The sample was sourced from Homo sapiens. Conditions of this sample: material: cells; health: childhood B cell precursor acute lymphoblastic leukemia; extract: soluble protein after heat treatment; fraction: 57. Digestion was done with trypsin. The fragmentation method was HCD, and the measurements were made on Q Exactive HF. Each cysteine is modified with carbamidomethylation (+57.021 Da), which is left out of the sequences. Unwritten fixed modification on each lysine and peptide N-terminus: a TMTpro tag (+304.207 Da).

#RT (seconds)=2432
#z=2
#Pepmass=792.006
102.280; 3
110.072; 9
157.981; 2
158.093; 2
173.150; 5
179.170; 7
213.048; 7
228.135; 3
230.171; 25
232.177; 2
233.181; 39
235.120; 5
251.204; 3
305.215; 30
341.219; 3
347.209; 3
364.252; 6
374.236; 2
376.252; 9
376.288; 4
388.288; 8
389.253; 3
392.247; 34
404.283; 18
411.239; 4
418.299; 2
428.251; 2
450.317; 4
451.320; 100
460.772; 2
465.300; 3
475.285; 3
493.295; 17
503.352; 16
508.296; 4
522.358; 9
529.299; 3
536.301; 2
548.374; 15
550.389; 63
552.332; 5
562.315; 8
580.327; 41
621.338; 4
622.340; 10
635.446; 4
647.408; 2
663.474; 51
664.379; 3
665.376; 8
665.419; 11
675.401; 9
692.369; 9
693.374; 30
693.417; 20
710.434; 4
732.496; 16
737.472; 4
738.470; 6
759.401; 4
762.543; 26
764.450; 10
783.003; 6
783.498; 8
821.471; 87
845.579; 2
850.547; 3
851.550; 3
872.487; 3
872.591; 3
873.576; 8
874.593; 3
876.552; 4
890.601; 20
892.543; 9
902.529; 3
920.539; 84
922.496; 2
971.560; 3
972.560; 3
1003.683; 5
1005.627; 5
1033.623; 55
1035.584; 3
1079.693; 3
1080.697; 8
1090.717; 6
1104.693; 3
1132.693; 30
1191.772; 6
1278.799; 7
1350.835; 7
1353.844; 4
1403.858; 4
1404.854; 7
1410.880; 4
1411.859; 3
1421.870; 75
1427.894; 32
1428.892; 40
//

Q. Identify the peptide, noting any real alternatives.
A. STSIQVIVK
Certainty: 99%

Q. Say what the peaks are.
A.
451.320: y1
550.389: y2
663.474: y3
762.543: y4
890.601: y5
1003.683: y6
1090.717: y7
1191.772: y8
392.247: b1
493.295: b2
580.327: b3
693.417: b4
821.471: b5
920.539: b6
1033.623: b7
1132.693: b8
873.576: y5-NH3
475.285: b2-H2O
562.315: b3-H2O
675.401: b4-H2O
902.529: b6-H2O
364.252: a1
465.300: a2
552.332: a3
665.419: a4
892.543: a6
1005.627: a7
1104.693: a8
783.003: precursor-H2O^2+
783.498: precursor-NH3^2+
228.135: int. QV
341.219: int. IQV
428.251: int. SIQV
305.215: cleaved tag

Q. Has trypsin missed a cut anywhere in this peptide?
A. No, none.

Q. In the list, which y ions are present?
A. y1, y2, y3, y4, y5, y6, y7 and y8.